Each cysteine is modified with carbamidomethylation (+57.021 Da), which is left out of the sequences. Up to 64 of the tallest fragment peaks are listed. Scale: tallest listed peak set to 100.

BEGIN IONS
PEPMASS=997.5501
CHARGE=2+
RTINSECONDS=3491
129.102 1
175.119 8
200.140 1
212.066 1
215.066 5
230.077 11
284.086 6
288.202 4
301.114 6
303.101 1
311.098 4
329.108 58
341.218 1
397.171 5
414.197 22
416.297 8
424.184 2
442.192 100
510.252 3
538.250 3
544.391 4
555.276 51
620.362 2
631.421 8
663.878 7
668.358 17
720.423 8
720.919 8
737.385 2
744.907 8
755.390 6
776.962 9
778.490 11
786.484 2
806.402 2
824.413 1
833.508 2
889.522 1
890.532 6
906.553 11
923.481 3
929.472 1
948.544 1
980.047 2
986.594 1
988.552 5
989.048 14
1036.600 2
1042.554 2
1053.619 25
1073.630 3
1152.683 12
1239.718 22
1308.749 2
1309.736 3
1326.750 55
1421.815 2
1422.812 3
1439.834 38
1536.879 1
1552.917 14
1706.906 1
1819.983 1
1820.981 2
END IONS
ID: (ac)-GDNLLLSSVFQFSKKIR [90%]
Theoretical neutral mass: 1993.0997 Da | Precursor error: -7.0 ppm | Neutral mass: 1993.086 Da | Stretches of unproven order: G1-D2
Matched peaks:
- y(1), 175.12
- y(2), 288.20
- y(3), 416.30
- y(4), 544.39
- y(5), 631.42
- y(6), 778.49
- y(7), 906.55
- y(8), 1053.62
- y(9), 1152.68
- y(10), 1239.72
- y(10)++, 620.36
- y(11), 1326.75
- y(11)++, 663.88
- y(12), 1439.83
- y(12)++, 720.42
- y(13), 1552.92
- y(13)++, 776.96
- y(14)++, 833.51
- y(15)++, 890.53
- b(2), 215.07
- b(3), 329.11
- b(4), 442.19
- b(5), 555.28
- b(6), 668.36
- b(7), 755.39
- b(15), 1706.91
- b(16), 1819.98
- y(7)-NH3, 889.52
- y(8)-NH3, 1036.60
- y(11)-H2O, 1308.75
- y(12)-H2O, 1421.82
- y(12)-NH3, 1422.81
- b(3)-H2O, 311.10
- b(4)-H2O, 424.18
- b(5)-NH3, 538.25
- b(7)-H2O, 737.39
- b(8)-H2O, 824.41
- b(9)-H2O, 923.48
- a(3), 301.11
- a(4), 414.20
- parent-H2O++, 988.55
- parent-NH3++, 989.05
- internal DN, 230.08
- internal NLL, 341.22
- y(12)++ isotope, 720.92
- b(16) isotope, 1820.98

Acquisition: The sample analysed here came from Homo sapiens. MS/MS fragmentation: HCD.